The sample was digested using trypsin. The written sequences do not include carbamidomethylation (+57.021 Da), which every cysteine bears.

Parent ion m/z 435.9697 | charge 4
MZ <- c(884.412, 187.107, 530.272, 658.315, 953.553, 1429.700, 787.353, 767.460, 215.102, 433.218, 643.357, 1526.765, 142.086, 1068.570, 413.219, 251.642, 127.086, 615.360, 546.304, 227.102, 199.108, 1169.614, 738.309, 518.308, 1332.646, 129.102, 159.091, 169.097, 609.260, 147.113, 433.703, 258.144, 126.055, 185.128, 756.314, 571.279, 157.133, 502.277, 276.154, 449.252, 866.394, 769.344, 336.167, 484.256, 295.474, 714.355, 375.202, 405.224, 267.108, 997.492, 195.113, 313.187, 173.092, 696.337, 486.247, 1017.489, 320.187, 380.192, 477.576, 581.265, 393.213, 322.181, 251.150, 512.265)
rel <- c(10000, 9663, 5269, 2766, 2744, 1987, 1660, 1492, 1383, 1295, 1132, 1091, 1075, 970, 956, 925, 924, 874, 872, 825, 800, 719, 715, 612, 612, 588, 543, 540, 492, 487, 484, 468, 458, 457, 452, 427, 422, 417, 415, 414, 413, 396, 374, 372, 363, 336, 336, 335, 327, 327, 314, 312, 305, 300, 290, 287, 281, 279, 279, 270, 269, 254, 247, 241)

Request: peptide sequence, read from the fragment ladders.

The precursor sits at m/z 435.9697 with charge 4+, so the neutral mass is 1739.850 Da.

Start at 19.018 (water plus a proton) and follow the y series from the C-terminus:
y1 147.113: +128.095 = K
y2 276.154: +129.041 = E
y3 413.219: +137.065 = H
y4 484.256: +71.037 = A
y5 571.279: +87.023 = S
y6 658.315: +87.036 = S
y7 787.353: +129.038 = E
y8 884.412: +97.059 = P
y9 997.492: +113.080 = L/I
y? 1332.646: +335.154 = an unread stretch
y? 1429.700: +97.054 = P
y? 1526.765: +97.065 = P
Gap from the last y ion to MH+: 214.09 = perhaps D + V (order unknown)

Reading, N- to C-terminus: [214.09 Da]PP[335.154 Da]LPESSAHEK (unresolved stretches are given as masses). Read L as L or I.

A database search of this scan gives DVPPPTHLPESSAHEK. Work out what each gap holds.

Gap 214.09 -> DV (214.095)
Gap 335.154 -> PTH (335.159)
The whole peptide comes to 1739.848 Da, against 1739.850 measured.

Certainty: 0.99
Peak labels:
  129.102 y1-H2O
  147.113 y1
  187.107 a2
  195.113 int(PP)
  199.108 int(PT)
  215.102 b2
  227.102 int(PE)
  251.150 int(HL)
  258.144 y2-H2O
  267.108 int(HE)
  276.154 y2
  295.474 y8+++
  336.167 int(PTH)
  393.213 int(PPPT)
  413.219 y3
  433.218 int(PPTH)
  433.703 y8-H2O++
  449.252 int(PTHL)
  484.256 y4
  530.272 int(PPPTH)
  546.304 int(PPTHL)
  571.279 y5
  609.260 int(PESSAH)
  643.357 int(PPPTHL)
  658.315 y6
  769.344 y7-H2O
  787.353 y7
  866.394 y8-H2O
  884.412 y8
  997.492 y9
  1332.646 y12
  1429.700 y13
  1526.765 y14